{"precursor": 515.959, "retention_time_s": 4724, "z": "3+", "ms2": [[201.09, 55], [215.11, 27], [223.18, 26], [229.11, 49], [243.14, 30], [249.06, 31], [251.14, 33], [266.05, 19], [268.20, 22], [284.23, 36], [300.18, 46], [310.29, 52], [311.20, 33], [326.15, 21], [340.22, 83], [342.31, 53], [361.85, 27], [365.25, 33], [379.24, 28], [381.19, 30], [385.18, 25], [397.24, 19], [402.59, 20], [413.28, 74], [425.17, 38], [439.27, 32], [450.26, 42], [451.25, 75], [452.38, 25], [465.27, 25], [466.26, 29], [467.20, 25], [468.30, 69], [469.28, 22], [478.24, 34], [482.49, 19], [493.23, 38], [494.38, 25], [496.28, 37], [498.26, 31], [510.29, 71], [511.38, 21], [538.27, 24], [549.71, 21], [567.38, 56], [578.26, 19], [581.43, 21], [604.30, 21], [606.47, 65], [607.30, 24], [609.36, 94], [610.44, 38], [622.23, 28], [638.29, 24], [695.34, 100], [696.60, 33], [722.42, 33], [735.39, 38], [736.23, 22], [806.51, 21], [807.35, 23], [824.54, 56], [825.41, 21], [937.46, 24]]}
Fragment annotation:
y3: 340.22
y4: 468.30
y5: 567.38
y6: 638.29
y7: 695.34
y8: 824.54
y9: 937.46
b2: 229.11
b3: 342.31
b4: 413.28
b6: 609.36
b7: 722.42
b7(2+): 361.85
y4-H2O: 450.26
a2: 201.09
a6: 581.43
b6 M+1: 610.44
y8 M+1: 825.41
Sequence: IDIAPVLEGAVQHIA, probability 99%
Modified residues: none
Share of listed intensity explained: 39%
Bond coverage: 10 of 14
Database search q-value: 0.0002
Precursor neutral mass: 1544.855 Da

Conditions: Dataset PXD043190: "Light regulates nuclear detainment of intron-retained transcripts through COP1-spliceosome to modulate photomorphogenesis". The biological material was derived from Arabidopsis thaliana. Recorded for this sample: genotype: DCS6 overexpression (YFP tag); treatment: immunoprecipitation bait DCS6 (YFP tag). Digested with trypsin. The fragmentation method was HCD, and the measurements were made on Orbitrap Fusion. Expect fragment mass errors of up to 0.5 m/z.